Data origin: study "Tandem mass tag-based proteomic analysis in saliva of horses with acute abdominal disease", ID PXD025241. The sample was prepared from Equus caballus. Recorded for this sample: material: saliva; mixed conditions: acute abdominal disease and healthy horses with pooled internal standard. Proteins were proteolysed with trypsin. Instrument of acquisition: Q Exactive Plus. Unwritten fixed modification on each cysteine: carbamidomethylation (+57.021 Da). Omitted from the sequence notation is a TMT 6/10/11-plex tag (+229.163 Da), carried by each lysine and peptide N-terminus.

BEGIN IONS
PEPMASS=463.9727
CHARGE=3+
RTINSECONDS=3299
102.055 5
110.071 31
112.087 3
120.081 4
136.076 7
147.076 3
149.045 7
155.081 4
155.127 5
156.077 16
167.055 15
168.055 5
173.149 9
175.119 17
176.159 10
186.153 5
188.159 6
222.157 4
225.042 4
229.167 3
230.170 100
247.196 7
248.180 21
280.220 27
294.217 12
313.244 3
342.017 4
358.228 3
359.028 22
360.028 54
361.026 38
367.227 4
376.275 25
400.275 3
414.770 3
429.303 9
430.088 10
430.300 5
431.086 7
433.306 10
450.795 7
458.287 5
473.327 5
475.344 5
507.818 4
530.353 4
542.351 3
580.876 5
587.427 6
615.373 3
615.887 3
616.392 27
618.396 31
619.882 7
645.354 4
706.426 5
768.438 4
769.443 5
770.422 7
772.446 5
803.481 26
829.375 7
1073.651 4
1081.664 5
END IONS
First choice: KPGSSVK
Estimated confidence: weak
Measured neutral mass: 1388.896 Da
Peak annotations: 376.275 (y1), 475.344 (y2), 706.426 (y5), 803.481 (y6), 587.427 (b1), 294.217 (b1++), 414.770 (b4++), 458.287 (b5++), 507.818 (b6++), 230.170 (whole tag)